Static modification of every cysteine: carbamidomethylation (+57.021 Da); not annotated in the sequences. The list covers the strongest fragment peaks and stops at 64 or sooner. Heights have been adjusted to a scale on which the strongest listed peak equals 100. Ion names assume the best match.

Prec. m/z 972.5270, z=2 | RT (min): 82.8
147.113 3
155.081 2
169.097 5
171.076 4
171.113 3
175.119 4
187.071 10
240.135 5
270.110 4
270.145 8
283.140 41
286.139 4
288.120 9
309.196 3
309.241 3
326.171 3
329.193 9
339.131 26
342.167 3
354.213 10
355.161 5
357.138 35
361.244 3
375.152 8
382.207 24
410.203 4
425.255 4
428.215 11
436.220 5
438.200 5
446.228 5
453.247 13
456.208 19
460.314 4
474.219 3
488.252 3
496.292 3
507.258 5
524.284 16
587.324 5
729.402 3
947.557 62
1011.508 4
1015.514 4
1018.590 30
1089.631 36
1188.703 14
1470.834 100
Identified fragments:
- 147.113: y(1)+
- 155.081: int PG
- 169.097: int AP
- 171.113: int VA
- 187.071: b(2)+
- 240.135: int AAP
- 270.110: b(3)-H2O+
- 283.140: int PGQ
- 288.120: b(3)+
- 357.138: b(4)-H2O+
- 361.244: y(3)+
- 375.152: b(4)+
- 382.207: int VPGQ
- 446.228: a(5)+
- 453.247: int PGQVA
- 456.208: b(5)-H2O+
- 460.314: y(4)+
- 474.219: b(5)+
- 488.252: int PFSGV
- 524.284: int PGQVAA
- 587.324: int PFSGVV
- 947.557: y(9)+
- 1018.590: y(10)+
- 1089.631: y(11)+
- 1188.703: y(12)+
- 1470.834: y(15)+
Proposed peptides:
#1 ADTSVPGQVAAPFSGVVTLK (confident, 99%)
Chemical formula: C87H142N22O28
Calculated mass: 1943.0364 Da
Intensity explained: 78%
Bond coverage: 11 of 19
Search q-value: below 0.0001
Measured neutral mass: 1943.039 Da
Stretches of unproven order: A1-D2, P6-Q8, P12-V16, T18-L19

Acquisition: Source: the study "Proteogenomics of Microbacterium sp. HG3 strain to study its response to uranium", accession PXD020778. The biological source of the sample is Microbacterium sp. Digested with trypsin. The data come from Q Exactive HF.